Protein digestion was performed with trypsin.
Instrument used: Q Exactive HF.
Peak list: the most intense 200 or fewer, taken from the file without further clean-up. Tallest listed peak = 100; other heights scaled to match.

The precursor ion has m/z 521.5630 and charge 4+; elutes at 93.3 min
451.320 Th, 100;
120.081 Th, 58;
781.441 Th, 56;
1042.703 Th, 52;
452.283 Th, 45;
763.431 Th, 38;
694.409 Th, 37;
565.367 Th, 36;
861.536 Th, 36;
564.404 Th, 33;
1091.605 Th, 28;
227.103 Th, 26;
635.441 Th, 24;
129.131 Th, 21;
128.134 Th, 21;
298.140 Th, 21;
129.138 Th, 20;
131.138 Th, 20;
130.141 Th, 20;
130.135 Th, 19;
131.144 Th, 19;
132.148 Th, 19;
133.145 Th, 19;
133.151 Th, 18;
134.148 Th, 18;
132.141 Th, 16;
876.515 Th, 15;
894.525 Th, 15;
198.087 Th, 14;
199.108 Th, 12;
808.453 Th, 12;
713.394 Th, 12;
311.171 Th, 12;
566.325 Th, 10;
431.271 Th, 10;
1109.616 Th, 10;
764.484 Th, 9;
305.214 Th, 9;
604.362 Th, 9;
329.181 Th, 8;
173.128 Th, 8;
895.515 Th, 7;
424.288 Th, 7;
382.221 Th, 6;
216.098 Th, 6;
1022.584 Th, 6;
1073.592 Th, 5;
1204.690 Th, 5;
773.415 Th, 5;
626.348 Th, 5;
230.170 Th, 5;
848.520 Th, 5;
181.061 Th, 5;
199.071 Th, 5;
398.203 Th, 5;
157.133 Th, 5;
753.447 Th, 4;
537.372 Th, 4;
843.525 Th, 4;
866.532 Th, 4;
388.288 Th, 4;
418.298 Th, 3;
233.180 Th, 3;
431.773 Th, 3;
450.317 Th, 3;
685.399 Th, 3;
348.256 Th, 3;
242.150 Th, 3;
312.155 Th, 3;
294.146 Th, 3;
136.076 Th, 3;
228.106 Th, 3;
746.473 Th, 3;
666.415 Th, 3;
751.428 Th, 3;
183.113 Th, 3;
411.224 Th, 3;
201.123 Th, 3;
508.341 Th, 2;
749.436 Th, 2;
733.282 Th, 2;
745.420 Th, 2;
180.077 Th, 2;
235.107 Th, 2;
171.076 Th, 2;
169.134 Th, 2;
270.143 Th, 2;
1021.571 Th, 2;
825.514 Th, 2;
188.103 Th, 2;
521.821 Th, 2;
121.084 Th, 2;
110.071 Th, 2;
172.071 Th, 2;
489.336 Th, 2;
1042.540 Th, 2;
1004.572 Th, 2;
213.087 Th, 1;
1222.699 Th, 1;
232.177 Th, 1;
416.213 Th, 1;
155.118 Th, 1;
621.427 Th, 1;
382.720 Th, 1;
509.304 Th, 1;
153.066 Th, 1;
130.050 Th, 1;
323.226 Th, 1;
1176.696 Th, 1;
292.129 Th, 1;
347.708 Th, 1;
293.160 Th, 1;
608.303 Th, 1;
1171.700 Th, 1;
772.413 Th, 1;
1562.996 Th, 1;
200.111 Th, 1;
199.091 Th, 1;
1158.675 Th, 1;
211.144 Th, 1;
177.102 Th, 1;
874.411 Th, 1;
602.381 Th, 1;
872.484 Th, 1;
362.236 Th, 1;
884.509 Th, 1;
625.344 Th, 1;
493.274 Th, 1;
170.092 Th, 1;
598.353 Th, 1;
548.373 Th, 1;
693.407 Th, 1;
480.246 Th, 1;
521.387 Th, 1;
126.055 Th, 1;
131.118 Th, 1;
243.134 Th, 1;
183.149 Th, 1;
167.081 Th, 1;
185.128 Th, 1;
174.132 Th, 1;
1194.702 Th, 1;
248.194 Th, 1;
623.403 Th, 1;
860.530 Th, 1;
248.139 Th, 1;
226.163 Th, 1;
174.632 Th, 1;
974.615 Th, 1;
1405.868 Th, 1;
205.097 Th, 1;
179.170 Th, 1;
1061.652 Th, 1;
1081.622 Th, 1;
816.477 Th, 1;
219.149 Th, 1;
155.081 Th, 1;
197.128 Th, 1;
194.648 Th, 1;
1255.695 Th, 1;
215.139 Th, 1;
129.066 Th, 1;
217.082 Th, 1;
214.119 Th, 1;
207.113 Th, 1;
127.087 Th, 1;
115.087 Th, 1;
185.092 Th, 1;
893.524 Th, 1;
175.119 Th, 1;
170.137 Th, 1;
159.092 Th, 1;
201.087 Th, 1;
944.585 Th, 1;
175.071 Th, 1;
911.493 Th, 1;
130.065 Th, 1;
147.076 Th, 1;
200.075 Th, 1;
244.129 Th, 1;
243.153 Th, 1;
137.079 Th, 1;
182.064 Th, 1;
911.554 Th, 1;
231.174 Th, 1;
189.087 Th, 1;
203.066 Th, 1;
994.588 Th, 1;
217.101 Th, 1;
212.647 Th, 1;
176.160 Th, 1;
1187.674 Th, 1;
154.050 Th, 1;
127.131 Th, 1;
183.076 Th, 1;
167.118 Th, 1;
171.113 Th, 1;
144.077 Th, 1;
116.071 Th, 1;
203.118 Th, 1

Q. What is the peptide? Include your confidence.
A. (+304.21)-FIESIQSIPEALK(+304.21) - 99%

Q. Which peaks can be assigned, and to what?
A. 120.081 [F immonium], 121.084 [F immonium isotope], 127.131 [reporter], 128.134 [reporter], 129.131 [reporter], 129.138 [reporter], 130.135 [reporter], 130.141 [reporter], 131.138 [reporter], 131.144 [reporter], 132.141 [reporter], 132.148 [reporter], 133.145 [reporter], 133.151 [reporter], 134.148 [reporter], 157.133 [int. AL-CO], 173.128 [int. SI-CO], 174.132 [int. SI-CO isotope], 183.076 [int. EA-H2O], 183.113 [int. SI-H2O], 183.149 [int. IP-CO], 185.128 [int. AL], 188.103 [int. QS-CO], 189.087 [int. ES-CO], 198.087 [int. QS-H2O], 199.071 [int. ES-H2O], 199.091 [int. QS-H2O isotope], 199.108 [int. PE-CO], 200.075 [int. ES-H2O isotope], 200.111 [int. PE-CO isotope], 201.087 [int. EA], 201.123 [int. SI], 211.144 [int. IP], 215.139 [int. IE-CO], 216.098 [int. QS], 217.082 [int. ES], 217.101 [int. QS isotope], 226.163 [y1++], 227.103 [int. PE], 228.106 [int. PE isotope], 242.150 [int. IQ], 243.134 [int. IE], 243.153 [int. IQ isotope], 298.140 [int. PEA], 305.214 [tag ion], 311.171 [int. SIQ-H2O], 329.181 [int. SIQ], 411.224 [int. IPEA], 416.213 [int. SIQS], 424.288 [a1], 431.271 [y5++], 431.773 [y5++ isotope], 451.320 [y1], 452.283 [b1], 537.372 [a2], 564.404 [y2], 565.367 [b2], 635.441 [y3], 666.415 [a3], 694.409 [b3], 746.473 [y4-H2O], 751.428 [y11-NH3++], 753.447 [a4], 763.431 [b4-H2O], 764.484 [y4], 781.441 [b4], 816.477 [y12++], 843.525 [y5-H2O], 861.536 [y5], 866.532 [a5], 876.515 [b5-H2O], 894.525 [b5], 974.615 [y6], 994.588 [a6], 1004.572 [b6-H2O], 1022.584 [b6], 1061.652 [y7], 1081.622 [a7], 1091.605 [b7-H2O], 1109.616 [b7], 1171.700 [y8-H2O], 1194.702 [a8], 1204.690 [b8-H2O], 1222.699 [b8]

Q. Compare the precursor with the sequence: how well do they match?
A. That is an error of +0.3 ppm, since the calculated m/z is 521.5628.

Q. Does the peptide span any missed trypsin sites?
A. No site was missed.

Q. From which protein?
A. DUF155 domain-containing protein (Rmnd1, Q1W176), residues 326 to 338.